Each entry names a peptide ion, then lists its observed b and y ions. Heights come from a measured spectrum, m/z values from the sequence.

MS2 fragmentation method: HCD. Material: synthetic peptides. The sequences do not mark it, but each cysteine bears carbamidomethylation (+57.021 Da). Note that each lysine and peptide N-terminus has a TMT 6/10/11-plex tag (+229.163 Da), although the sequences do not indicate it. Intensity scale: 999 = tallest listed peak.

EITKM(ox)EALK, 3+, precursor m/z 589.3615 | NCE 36
1) 359.21: 999 "b1"
2) 376.28: 999 "y1"
3) 465.80: 612 "b4++"
4) 472.30: 483 "b2"
5) 489.36: 451 "y2"
6) 560.40: 902 "y3"
7) 573.34: 226 "b3"
8) 597.37: 97 "y6++"
9) 603.84: 290 "b6++"
10) 639.36: 226 "b7++"
11) 647.89: 226 "y7++"
12) 689.44: 451 "y4"
13) 695.90: 258 "b8++"
14) 704.44: 290 "y8++"
15) 836.47: 129 "y5"

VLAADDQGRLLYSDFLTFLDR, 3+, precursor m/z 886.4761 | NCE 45
1) 175.12: 999 "y1"
2) 290.15: 90 "y2"
3) 329.24: 579 "b1"
4) 403.23: 70 "y3"
5) 442.32: 400 "b2"
6) 513.36: 370 "b3"
7) 550.30: 80 "y4"
8) 578.32: 70 "b9++"
9) 584.40: 170 "b4"
10) 634.86: 30 "b10++"
11) 651.35: 70 "y5"
12) 691.40: 40 "b11++"
13) 699.42: 270 "b5"
14) 764.43: 60 "y6"
15) 772.94: 20 "b12++"
16) 814.45: 310 "b6"
17) 816.45: 40 "b13++"
18) 873.96: 330 "b14++"
19) 911.50: 330 "y7"
20) 922.49: 50 "y15++"
21) 942.51: 50 "b7"
22) 947.50: 40 "b15++"
23) 980.00: 10 "y16++"
24) 999.53: 40 "b8"
25) 1026.53: 50 "y8"
26) 1113.56: 120 "y9"
27) 1276.62: 140 "y10"
28) 1389.70: 70 "y11"
29) 1502.79: 40 "y12"

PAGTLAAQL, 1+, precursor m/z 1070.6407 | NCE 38
1) 260.16: 20 "y2"
2) 327.22: 40 "b1"
3) 398.26: 420 "b2"
4) 455.28: 460 "b3"
5) 556.33: 999 "b4"
6) 669.41: 779 "b5"
7) 740.45: 769 "b6"
8) 811.49: 330 "b7"
9) 939.55: 110 "b8"

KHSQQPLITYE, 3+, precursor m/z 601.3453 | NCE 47
1) 148.06: 240 "y1"
2) 294.22: 100 "b1++"
3) 311.12: 180 "y2"
4) 362.75: 390 "b2++"
5) 406.26: 539 "b3++"
6) 470.29: 959 "b4++"
7) 534.32: 999 "b5++"
8) 582.85: 120 "b6++"
9) 587.43: 140 "b1"
10) 639.39: 40 "b7++"
11) 724.49: 50 "b2"
12) 811.52: 30 "b3"
13) 939.58: 50 "b4"
14) 1067.64: 30 "b5"

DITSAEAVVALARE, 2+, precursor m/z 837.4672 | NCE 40
1) 304.16: 60 "y2"
2) 345.20: 999 "b1"
3) 375.20: 40 "y3"
4) 458.28: 190 "b2"
5) 559.33: 180 "b3"
6) 646.36: 160 "b4"
7) 658.39: 130 "y6"
8) 717.40: 130 "b5"
9) 763.94: 60 "b13++"
10) 828.49: 220 "y8"
11) 846.44: 300 "b6"
12) 917.48: 460 "b7"
13) 957.54: 50 "y9"
14) 1016.55: 200 "b8"
15) 1028.57: 90 "y10"
16) 1115.61: 170 "b9"
17) 1216.65: 280 "y12"
18) 1329.74: 170 "y13"

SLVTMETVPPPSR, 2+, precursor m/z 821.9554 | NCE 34
1) 175.12: 217 "y1"
2) 317.20: 434 "b1"
3) 359.20: 87 "y3"
4) 430.29: 521 "b2"
5) 456.26: 174 "y4"
6) 529.35: 478 "b3"
7) 553.31: 999 "y5"
8) 630.40: 261 "b4"
9) 652.38: 87 "y6"
10) 753.43: 261 "y7"
11) 761.44: 130 "b5"
12) 882.47: 87 "y8"
13) 890.49: 261 "b6"
14) 991.53: 304 "b7"
15) 1013.51: 130 "y9"
16) 1090.60: 217 "b8"
17) 1114.56: 304 "y10"
18) 1213.62: 130 "y11"
19) 1326.71: 87 "y12"

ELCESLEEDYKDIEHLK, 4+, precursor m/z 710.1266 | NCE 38
1) 313.71: 511 "y3++"
2) 359.21: 170 "b1"
3) 376.28: 999 "y1"
4) 378.23: 68 "y4++"
5) 434.78: 102 "y5++"
6) 472.30: 318 "b2"
7) 489.36: 954 "y2"
8) 492.29: 11 "y6++"
9) 501.97: 136 "y8+++"
10) 540.31: 57 "y9+++"
11) 583.33: 68 "y10+++"
12) 626.42: 477 "y3"
13) 632.33: 318 "b3"
14) 664.03: 34 "y12+++"
15) 670.92: 91 "y7++"
16) 693.05: 34 "y13+++"
17) 752.45: 261 "y8++"
18) 755.46: 272 "y4"
19) 761.37: 454 "b4"
20) 783.72: 79 "b15+++"
21) 809.96: 272 "y9++"
22) 821.41: 45 "b16+++"
23) 848.40: 806 "b5"
24) 868.55: 79 "y5"
25) 874.49: 340 "y10++"
26) 927.96: 68 "b11++"
27) 939.01: 363 "y11++"
28) 983.57: 91 "y6"
29) 985.48: 693 "b12++"
30) 995.55: 102 "y12++"
31) 1039.06: 91 "y13++"
32) 1042.02: 114 "b13++"
33) 1090.53: 125 "b7"
34) 1103.59: 23 "y14++"
35) 1106.54: 409 "b14++"
36) 1175.07: 23 "b15++"
37) 1183.60: 11 "y15++"
38) 1219.57: 45 "b8"
39) 1334.60: 125 "b9"

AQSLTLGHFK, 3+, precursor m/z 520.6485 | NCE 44
1) 301.21: 210 "b1"
2) 330.71: 130 "y3++"
3) 359.22: 30 "y4++"
4) 376.28: 589 "y1"
5) 429.27: 380 "b2"
6) 516.30: 749 "b3"
7) 523.34: 999 "y2"
8) 629.38: 440 "b4"
9) 660.40: 110 "y3"
10) 717.42: 190 "y4"
11) 730.43: 400 "b5"
12) 830.51: 50 "y5"
13) 843.51: 80 "b6"
14) 900.54: 160 "b7"
15) 931.56: 30 "y6"

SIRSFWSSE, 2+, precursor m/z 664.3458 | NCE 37
1) 148.06: 690 "y1"
2) 235.09: 999 "y2"
3) 317.20: 327 "b1"
4) 322.12: 200 "y3"
5) 337.21: 345 "b4++"
6) 410.75: 454 "b5++"
7) 430.29: 236 "b2"
8) 503.79: 490 "b6++"
9) 508.20: 145 "y4"
10) 547.30: 872 "b7++"
11) 586.39: 164 "b3"
12) 590.82: 854 "b8++"
13) 1011.49: 145 "y8"
14) 1093.60: 145 "b7"

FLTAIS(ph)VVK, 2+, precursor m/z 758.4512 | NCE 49
1) 376.28: 569 "y1"
2) 377.24: 999 "b1"
3) 475.34: 240 "y2"
4) 490.32: 490 "b2"
5) 574.41: 70 "y3"
6) 591.37: 410 "b3"
7) 662.41: 260 "b4"
8) 775.49: 60 "b5"

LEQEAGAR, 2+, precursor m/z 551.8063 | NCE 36
1) 175.12: 999 "y1"
2) 303.18: 90 "y3"
3) 343.25: 120 "b1"
4) 374.21: 729 "y4"
5) 472.30: 290 "b2"
6) 503.26: 90 "y5"
7) 600.36: 390 "b3"
8) 631.32: 340 "y6"
9) 729.40: 749 "b4"
10) 760.36: 579 "y7"
11) 800.44: 300 "b5"
12) 857.46: 450 "b6"
13) 928.49: 400 "b7"

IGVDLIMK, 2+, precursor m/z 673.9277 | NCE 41
1) 343.25: 549 "b1"
2) 376.28: 769 "y1"
3) 400.28: 370 "b2"
4) 499.34: 160 "b3"
5) 507.32: 579 "y2"
6) 614.37: 999 "b4"
7) 620.40: 160 "y3"
8) 727.46: 480 "b5"
9) 733.48: 370 "y4"
10) 840.54: 260 "b6"
11) 848.51: 140 "y5"
12) 1004.60: 579 "y7"

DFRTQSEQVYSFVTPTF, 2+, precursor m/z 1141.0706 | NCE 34
1) 166.09: 40 "y1"
2) 267.13: 370 "y2"
3) 345.20: 200 "b1"
4) 364.19: 609 "y3"
5) 465.23: 200 "y4"
6) 611.31: 380 "b8++"
7) 660.84: 500 "b9++"
8) 742.37: 599 "b10++"
9) 785.89: 999 "b11++"
10) 859.42: 539 "b12++"
11) 908.96: 450 "b13++"
12) 959.48: 210 "b14++"
13) 1093.55: 60 "b7"
14) 1221.61: 80 "b8"
15) 1320.67: 60 "b9"
16) 1717.84: 60 "b12"
17) 1789.88: 70 "y15"